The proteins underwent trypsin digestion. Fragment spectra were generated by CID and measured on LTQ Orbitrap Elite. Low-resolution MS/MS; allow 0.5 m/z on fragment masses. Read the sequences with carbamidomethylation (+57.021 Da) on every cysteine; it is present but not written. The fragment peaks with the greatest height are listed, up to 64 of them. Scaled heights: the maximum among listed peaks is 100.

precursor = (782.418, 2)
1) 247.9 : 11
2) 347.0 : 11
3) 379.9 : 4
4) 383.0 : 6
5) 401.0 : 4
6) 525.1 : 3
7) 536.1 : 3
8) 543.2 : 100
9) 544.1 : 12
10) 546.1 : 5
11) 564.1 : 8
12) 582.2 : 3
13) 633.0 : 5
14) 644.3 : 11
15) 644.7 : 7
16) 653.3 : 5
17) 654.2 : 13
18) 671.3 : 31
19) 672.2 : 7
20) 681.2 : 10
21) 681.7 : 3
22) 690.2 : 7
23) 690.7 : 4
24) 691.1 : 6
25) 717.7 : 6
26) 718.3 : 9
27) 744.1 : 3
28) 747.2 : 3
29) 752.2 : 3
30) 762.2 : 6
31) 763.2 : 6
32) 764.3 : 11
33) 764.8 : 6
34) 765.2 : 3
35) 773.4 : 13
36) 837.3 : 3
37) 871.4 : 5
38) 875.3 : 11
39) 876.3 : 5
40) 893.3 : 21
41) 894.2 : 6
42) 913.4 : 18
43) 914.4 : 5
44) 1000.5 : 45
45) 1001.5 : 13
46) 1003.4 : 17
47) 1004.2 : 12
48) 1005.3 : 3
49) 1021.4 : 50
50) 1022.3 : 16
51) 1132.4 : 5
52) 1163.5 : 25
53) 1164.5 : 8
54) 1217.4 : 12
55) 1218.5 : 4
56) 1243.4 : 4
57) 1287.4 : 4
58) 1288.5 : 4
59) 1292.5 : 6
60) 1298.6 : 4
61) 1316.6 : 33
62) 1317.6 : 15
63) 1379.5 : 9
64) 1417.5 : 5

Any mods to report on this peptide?
No reportable modification.

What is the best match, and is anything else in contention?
{"LASEYSELQPVVTK": 0.99}

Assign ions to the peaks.
* 247.9 = y2
* 347.0 = y3
* 383.0 = b4-H2O
* 401.0 = b4
* 536.1 = a5
* 543.2 = y5
* 544.1 = y5 isotope
* 546.1 = b5-H2O
* 564.1 = b5
* 582.2 = y10++
* 633.0 = b6-H2O
* 653.3 = y6-H2O
* 654.2 = y6-NH3
* 671.3 = y6
* 672.2 = y6 isotope
* 681.2 = y12-H2O++
* 690.2 = y12++
* 752.2 = a7
* 762.2 = b7-H2O
* 773.4 = p-H2O++
* 875.3 = b8-H2O
* 893.3 = b8
* 894.2 = b8 isotope
* 913.4 = y8
* 914.4 = y8 isotope
* 1000.5 = y9
* 1001.5 = y9 isotope
* 1003.4 = b9-H2O
* 1004.2 = b9-H2O isotope
* 1021.4 = b9
* 1022.3 = b9 isotope
* 1163.5 = y10
* 1164.5 = y10 isotope
* 1217.4 = b11
* 1218.5 = b11 isotope
* 1292.5 = y11
* 1298.6 = b12-H2O
* 1316.6 = b12
* 1317.6 = b12 isotope
* 1379.5 = y12
* 1417.5 = b13

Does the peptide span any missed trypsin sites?
Missed cleavages: none.

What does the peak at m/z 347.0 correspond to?
m/z 347.0, ion y3, the last 3 residues (VTK), charge 1+.

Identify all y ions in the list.
y2, y3, y5, y6, y8, y9, y10, y11 and y12.